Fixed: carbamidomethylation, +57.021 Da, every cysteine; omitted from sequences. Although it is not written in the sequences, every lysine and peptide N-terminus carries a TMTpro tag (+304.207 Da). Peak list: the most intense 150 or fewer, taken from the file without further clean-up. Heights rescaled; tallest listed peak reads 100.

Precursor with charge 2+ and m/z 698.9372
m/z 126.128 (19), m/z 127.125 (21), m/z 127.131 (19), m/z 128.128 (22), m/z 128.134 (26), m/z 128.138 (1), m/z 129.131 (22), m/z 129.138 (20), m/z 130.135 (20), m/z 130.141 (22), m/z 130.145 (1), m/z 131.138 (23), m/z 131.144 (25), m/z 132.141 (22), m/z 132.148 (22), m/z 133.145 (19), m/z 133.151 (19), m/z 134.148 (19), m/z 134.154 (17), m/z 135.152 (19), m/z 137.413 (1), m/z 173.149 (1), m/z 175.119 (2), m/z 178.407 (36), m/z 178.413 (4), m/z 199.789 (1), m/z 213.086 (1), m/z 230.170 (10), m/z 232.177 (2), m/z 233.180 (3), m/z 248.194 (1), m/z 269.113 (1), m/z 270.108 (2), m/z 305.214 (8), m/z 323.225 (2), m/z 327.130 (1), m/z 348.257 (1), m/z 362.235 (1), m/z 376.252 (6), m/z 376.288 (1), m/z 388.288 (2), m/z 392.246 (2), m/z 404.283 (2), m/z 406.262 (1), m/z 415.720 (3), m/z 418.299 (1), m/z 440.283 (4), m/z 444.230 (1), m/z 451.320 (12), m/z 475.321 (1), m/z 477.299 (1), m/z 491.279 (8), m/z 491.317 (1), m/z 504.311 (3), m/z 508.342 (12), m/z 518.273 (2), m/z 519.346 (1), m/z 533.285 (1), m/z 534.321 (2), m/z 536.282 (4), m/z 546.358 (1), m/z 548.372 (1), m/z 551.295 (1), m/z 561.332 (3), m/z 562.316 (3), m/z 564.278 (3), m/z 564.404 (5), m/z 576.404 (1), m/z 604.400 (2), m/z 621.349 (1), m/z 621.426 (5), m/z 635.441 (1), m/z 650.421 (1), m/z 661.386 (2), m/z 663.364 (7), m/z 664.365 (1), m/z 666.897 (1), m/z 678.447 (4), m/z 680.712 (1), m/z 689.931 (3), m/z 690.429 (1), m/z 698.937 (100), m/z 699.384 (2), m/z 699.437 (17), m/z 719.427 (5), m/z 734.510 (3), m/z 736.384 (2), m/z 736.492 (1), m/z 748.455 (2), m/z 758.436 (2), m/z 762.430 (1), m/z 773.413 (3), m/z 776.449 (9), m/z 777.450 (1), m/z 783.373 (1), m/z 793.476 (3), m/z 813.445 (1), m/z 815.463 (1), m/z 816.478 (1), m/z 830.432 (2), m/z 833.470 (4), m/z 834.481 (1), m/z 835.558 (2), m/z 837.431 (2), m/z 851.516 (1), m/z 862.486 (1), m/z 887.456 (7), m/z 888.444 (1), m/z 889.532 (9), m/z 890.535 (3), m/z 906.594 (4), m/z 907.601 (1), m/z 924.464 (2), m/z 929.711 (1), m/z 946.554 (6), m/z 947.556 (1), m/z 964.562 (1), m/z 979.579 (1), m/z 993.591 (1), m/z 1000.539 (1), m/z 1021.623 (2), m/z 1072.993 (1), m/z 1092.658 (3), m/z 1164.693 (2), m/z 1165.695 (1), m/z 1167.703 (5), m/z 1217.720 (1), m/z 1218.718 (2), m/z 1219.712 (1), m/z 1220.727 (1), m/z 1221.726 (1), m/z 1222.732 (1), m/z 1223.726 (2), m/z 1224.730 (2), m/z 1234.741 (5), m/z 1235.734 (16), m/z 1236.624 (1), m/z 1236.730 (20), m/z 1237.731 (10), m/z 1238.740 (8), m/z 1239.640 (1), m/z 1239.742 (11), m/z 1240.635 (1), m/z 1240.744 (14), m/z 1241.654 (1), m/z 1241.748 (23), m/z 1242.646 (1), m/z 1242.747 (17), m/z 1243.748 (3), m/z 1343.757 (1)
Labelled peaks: y1 +K 451.320, y2 +G 508.342, y3 +I 621.426, y4 +L 734.510, y5 +T 835.558, y6 +A 906.594, y7 +D 1021.623, b1 +A 376.252, b2 +D 491.279, b3 +A 562.316, b4 +T 663.364, b5 +L 776.449, b6 +I 889.532, b7 +G 946.554, y2-NH3 491.317, y3-NH3 604.400, b5-H2O 758.436, a1 348.257, a3 534.321, a5 748.455, p-H2O++ 689.931, p++ 698.937, tag ion 305.214, reporter 126.128, reporter 127.125, reporter 127.131, reporter 128.128, reporter 128.134, reporter 128.138, reporter 129.131, reporter 129.138, reporter 130.135, reporter 130.141, reporter 130.145, reporter 131.138, reporter 131.144, reporter 132.141, reporter 132.148, reporter 133.145, reporter 133.151, reporter 134.148, reporter 134.154, reporter 135.152, b4 13C 664.365, p-H2O++ 13C 690.429, p++ 13C 699.437, b5 13C 777.450, b6 13C 890.535, y6 13C 907.601, b7 13C 947.556
Shortlist:
  ADATLIGK, confident, 99%
Elemental formula: C50[13C]14H111N11[15N]4O18 | Calculated monoisotopic mass: 1395.8583 Da | Precursor mass error: +1.1 ppm | Matched intensity: 65% | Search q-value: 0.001 | Species: Homo sapiens | Order taken from the database: none

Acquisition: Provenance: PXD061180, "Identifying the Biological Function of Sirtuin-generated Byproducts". The sample was prepared from Homo sapiens. Digestion enzyme: trypsin. Peptides were fragmented with HCD and the spectra were recorded on Orbitrap Fusion Lumos.